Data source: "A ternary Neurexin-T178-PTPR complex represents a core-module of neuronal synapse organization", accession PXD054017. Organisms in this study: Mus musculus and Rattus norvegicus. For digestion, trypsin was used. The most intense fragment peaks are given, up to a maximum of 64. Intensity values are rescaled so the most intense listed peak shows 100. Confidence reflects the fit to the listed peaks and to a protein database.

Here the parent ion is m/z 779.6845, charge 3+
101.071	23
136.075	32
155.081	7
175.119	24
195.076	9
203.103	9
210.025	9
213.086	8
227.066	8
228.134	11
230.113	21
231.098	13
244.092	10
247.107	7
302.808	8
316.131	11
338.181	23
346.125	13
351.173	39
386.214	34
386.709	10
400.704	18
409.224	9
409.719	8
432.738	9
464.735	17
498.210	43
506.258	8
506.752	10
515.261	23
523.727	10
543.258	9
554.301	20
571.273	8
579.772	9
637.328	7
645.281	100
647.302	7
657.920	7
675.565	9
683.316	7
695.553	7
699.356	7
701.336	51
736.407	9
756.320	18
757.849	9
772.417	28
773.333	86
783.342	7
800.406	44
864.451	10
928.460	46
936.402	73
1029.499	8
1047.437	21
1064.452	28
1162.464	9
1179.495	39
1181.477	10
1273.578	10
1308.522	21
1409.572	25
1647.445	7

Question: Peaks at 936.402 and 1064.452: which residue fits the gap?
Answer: The gap equals 128.050 and corresponds to glutamine (Q), which has a residue mass of 128.059.

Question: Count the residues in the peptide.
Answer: The peptide is 18 residues long.

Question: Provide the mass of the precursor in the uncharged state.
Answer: It comes to 2336.032 Da, via (m/z − 1.00728) × 3.

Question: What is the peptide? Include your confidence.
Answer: TQRPAM(ox)VQTEDQYQFC(cam)YR
How sure: 99%

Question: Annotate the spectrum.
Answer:
- y(1), 175.119
- y(2), 338.181
- y(3), 498.210
- y(4), 645.281
- y(5), 773.333
- y(6), 936.402
- y(7), 1064.452
- y(8), 1179.495
- y(9), 1308.522
- y(10), 1409.572
- b(2), 230.113
- b(3), 386.214
- b(5), 554.301
- b(6), 701.336
- b(6)^2+, 351.173
- b(7), 800.406
- b(7)^2+, 400.704
- b(8), 928.460
- b(8)^2+, 464.735
- b(9), 1029.499
- b(9)^2+, 515.261
- b(10)^2+, 579.772
- b(11), 1273.578
- y(5)-NH3, 756.320
- y(7)-NH3, 1047.437
- y(8)-NH3, 1162.464
- b(2)-NH3, 213.086
- b(6)-H2O, 683.316
- b(7)-CH4SO, 736.407
- b(9)-H2O^2+, 506.258
- b(9)-NH3^2+, 506.752
- b(10)-NH3^2+, 571.273
- int. TE-CO, 203.103
- int. VQ, 228.134
- int. TE, 231.098
- int. DQ, 244.092
- int. PAM(ox), 316.131
- int. TED, 346.125
- int. PAM(ox)VQ, 543.258
- immonium Q, 101.071
- immonium Y, 136.075

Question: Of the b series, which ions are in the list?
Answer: b2, b3, b5, b6, b7, b8, b9, b10 and b11.

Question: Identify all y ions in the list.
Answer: y1, y2, y3, y4, y5, y6, y7, y8, y9 and y10.

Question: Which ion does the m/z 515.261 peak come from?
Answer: The ion b(9)^2+ gives the peak at m/z 515.261; it corresponds to the first 9 residues (TQRPAMVQT), charge 2+.